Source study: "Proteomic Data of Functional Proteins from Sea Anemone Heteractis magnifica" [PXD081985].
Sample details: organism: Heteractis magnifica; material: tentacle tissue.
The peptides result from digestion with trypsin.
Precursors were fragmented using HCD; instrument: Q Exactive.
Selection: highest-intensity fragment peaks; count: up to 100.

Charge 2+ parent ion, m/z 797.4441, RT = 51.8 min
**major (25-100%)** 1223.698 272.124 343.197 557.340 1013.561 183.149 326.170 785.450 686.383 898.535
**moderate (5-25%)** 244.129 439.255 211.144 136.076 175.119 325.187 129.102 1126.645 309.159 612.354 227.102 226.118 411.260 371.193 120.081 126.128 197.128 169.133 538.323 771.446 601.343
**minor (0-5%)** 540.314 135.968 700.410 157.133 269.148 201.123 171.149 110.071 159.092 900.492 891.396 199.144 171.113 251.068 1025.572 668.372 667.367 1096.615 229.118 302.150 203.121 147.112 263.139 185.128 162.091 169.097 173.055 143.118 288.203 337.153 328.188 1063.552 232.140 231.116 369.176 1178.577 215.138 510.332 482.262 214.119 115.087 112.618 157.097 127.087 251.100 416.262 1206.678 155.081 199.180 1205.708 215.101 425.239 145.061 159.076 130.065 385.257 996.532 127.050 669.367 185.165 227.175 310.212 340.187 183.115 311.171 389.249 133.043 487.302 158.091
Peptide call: VN[Deamidated]GVPLDLVEPATLR, secure
Elemental formula: C71H120N18O23 | Share of listed intensity explained: 74% | Cleavages seen: 12 of 14 | Observed mass: 1592.874 Da
Peaks accounted for:
y11: 1223.70
b3: 272.12
a4: 343.20
y5: 557.34
y9: 1013.56
int PL-CO: 183.15
int PLD: 326.17
y7: 785.45
y6: 686.38
y8: 898.54
a3: 244.13
int PLDL: 439.26
int PL: 211.14
y1: 175.12
int GV-CO: 129.10
y10: 1126.65
y11^2+: 612.35
int EP: 227.10
b4: 371.19
int VP: 197.13
int VP-CO: 169.13
int PLDLV: 538.32
y5-NH3: 540.31
int LD-CO: 201.12
y6-H2O: 668.37
int PLDLVE: 667.37
int LD: 229.12
int PA: 169.10
int N[Deamidated]G: 173.06
y2: 288.20
int DLV: 328.19
int N[Deamidated]GVP: 369.18
int TL: 215.14
int GV: 157.10
y11-NH3: 1206.68
b2: 215.10
int VPLD: 425.24
int N[Deamidated]G-CO: 145.06
y9-NH3: 996.53
int VPL: 310.21
y3: 389.25
y1-NH3: 158.09